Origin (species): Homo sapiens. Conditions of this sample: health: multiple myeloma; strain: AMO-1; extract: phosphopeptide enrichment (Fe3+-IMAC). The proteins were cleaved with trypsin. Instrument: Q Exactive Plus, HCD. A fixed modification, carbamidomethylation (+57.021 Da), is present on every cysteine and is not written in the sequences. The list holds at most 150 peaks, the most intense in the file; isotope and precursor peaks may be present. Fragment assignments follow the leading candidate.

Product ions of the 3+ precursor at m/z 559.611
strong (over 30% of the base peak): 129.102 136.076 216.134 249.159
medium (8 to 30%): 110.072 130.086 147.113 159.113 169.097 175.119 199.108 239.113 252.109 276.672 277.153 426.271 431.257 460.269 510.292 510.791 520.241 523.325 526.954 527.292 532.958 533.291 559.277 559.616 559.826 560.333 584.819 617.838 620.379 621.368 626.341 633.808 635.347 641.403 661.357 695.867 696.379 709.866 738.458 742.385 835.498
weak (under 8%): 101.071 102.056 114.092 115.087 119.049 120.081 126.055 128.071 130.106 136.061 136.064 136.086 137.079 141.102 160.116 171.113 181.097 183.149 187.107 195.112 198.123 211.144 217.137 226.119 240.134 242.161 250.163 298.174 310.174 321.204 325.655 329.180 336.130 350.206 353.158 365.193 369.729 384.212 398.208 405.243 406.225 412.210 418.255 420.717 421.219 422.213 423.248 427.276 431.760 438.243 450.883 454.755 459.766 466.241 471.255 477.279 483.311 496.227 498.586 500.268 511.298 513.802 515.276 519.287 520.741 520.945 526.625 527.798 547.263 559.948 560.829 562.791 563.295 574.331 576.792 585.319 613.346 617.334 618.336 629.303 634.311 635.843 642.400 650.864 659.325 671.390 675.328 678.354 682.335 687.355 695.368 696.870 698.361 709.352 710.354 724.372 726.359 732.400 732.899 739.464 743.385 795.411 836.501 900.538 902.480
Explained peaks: y1 +K at 147.113; y2 +Y at 310.174; b4 at 483.311; b4 2+ at 242.161; b5 2+ +S[Phospho] at 325.655; b9 2+ at 520.241; b10 2+ +L at 576.792; b11 2+ +N at 633.808; y1-H2O at 129.102; y1-NH3 at 130.086; b5-H3PO4 2+ at 276.672; b6-H3PO4 2+ at 350.206; b9-H3PO4 2+ at 471.255; b11-H3PO4 2+ at 584.819; b12-H3PO4 2+ at 635.347; b12-H2O 2+ at 675.328; parent-H3PO4 3+ at 526.954; parent 3+ at 559.616; int(LNT) at 329.180; imm F at 120.081; imm Y at 136.076; y1-H2O isotope at 130.106; imm Y isotope at 137.079; b9 2+ isotope at 520.741; parent-H3PO4 3+ isotope at 527.292; parent 3+ isotope at 559.948; b11-H3PO4 2+ isotope at 585.319; b11 2+ isotope at 634.311; b12-H3PO4 2+ isotope at 635.843
Sequences that fit:
  LRGRS[Phospho]FAGNLNTYK - 90%
PTMs: phosphorylation on S5
Calculated monoisotopic mass: 1675.8196 Da
Neutral mass: 1675.811 Da